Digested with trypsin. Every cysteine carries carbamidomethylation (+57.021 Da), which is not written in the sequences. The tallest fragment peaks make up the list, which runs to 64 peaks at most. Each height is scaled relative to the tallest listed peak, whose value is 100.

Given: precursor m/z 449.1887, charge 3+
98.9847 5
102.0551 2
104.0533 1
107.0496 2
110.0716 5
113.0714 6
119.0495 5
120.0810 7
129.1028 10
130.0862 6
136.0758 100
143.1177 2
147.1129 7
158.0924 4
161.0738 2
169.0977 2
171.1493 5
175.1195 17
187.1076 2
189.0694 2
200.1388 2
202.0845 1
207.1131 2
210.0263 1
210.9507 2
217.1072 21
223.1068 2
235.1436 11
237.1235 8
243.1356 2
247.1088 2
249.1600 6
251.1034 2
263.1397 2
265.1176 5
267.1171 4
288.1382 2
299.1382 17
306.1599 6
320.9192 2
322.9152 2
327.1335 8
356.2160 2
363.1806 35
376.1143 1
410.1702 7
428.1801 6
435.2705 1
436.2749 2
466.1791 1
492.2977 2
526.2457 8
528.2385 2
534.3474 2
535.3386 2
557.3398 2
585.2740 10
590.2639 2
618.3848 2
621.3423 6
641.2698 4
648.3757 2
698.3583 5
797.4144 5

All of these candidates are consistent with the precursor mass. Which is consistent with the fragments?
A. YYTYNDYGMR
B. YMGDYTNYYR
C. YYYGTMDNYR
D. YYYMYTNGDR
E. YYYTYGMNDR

Best fit: A
In terms of matched b and y ions, the counts are 7 for A, 1 for B, 2 for C, 2 for D and 2 for E.

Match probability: 99%
Fragment assignments: immonium Y at 136.0758, y3 at 363.1806, a2 at 299.1382, y1 at 175.1195, b2 at 327.1335, y4 at 526.2457, internal YT-CO at 237.1235, b3-H2O at 410.1702, y2 at 306.1599, b3 at 428.1801, internal YT at 265.1176, y1-NH3 at 158.0924, y5 at 641.2698, internal GM at 189.0694, internal GM-CO at 161.0738, internal YT-H2O at 247.1088, immonium M at 104.0533